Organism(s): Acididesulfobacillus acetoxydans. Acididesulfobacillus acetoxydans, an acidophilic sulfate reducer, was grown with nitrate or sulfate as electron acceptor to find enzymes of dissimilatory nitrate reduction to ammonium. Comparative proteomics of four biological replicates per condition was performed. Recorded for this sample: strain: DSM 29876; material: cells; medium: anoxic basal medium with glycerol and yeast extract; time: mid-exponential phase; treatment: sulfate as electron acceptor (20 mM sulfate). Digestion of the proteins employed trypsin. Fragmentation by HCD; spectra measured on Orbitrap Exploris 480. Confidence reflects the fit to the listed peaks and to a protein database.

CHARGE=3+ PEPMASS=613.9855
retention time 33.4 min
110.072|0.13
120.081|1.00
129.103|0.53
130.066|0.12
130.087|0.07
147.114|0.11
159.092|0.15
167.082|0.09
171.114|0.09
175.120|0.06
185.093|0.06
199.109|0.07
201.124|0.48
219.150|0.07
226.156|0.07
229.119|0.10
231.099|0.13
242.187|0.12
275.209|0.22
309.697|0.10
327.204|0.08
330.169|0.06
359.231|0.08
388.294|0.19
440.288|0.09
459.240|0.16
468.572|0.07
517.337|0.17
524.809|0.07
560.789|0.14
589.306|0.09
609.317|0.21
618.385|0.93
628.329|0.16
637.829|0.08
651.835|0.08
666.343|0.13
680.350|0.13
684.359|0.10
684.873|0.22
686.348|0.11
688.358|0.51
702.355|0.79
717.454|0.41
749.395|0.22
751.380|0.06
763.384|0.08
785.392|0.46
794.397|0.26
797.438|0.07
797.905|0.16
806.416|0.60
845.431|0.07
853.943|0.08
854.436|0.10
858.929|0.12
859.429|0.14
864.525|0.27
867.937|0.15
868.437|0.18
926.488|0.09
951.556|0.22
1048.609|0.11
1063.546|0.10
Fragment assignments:
175.120 y(1)
628.329 y(9)++
684.873 y(10)++
749.395 y(11)++
806.416 y(12)++
229.119 b(2)
797.905 y(12)-NH3++
201.124 a(2)
110.072 H immonium
159.092 W immonium
Leading candidate: DLNELMRVWENKHR (confidence 90%)
Molecular formula: C79H126N26O23S
Monoisotopic mass: 1838.9210 Da
Explained intensity: 19%
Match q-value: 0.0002
Protein match: Adenylyl-sulfate reductase (DEACI_0465, A0A8S0XAH9)
Position in protein: 551-564
Organism: Acididesulfobacillus acetoxydans
Measured neutral mass: 1838.935 Da
Order not shown by the fragments: D1-L2, M6-H13
Further peaks fit a co-eluting peptide: TPKLDELEHGPWPSFVTEIKK, 4+, precursor 613.58. Ions: y(1) 147.114, b(2) 199.109, y(2) 275.209, b(3) 327.204, y(3) 388.294, b(4) 440.288, y(4) 517.337, y(5) 618.385, b(6) 684.359, y(6) 717.454, y(7) 864.525, b(8) 926.488, y(8) 951.556, y(9) 1048.609, b(9) 1063.546